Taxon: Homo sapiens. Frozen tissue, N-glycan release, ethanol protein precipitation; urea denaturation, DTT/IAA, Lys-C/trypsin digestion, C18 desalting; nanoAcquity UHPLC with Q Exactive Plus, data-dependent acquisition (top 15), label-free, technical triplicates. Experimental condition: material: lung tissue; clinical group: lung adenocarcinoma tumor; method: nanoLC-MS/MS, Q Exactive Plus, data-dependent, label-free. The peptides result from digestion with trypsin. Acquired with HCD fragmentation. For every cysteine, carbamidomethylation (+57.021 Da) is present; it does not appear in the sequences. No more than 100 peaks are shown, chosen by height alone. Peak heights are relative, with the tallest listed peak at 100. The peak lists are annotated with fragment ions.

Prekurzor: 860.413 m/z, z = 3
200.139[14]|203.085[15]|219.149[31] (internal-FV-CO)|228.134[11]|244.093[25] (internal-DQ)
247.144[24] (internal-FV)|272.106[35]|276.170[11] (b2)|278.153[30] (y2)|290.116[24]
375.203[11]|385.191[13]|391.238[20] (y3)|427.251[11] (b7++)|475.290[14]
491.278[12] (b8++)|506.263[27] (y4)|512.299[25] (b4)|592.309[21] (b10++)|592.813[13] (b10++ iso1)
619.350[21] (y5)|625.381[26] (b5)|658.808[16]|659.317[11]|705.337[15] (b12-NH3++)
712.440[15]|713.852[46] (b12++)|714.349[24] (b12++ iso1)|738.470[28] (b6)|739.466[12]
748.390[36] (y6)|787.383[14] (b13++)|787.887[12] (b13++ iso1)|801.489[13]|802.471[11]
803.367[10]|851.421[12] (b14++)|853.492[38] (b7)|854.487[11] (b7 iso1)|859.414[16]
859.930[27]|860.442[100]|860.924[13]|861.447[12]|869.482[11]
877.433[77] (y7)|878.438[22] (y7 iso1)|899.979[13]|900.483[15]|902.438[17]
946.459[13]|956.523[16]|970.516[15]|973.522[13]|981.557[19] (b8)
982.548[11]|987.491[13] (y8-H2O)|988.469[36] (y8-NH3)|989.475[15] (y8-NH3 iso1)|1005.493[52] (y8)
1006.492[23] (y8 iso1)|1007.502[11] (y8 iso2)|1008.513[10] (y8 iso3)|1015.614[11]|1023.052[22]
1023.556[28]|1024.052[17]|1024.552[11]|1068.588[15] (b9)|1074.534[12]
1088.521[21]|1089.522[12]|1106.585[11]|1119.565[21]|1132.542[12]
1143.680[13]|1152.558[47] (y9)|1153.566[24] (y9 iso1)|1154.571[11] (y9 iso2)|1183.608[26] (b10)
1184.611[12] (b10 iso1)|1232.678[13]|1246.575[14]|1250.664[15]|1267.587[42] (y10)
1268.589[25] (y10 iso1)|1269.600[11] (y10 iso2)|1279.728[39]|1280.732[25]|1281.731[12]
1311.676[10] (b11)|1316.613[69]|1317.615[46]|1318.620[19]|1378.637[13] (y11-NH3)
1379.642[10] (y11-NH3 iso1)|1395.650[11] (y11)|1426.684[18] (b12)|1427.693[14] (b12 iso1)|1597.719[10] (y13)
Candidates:
1. KFVHLLDQSDQDFQEELDLMK as its M+1 isotope 0.90
Mods: none
Formula: C114H176N28O38S
Explained intensity: 54%
Cleavages seen: 17 of 20
Protein: Ras GTPase-activating-like protein IQGAP1 (IQGAP1, P46940)
Position in protein: 871-891
Taxon: Homo sapiens
Neutral mass: 2578.217 Da (M+1 peak)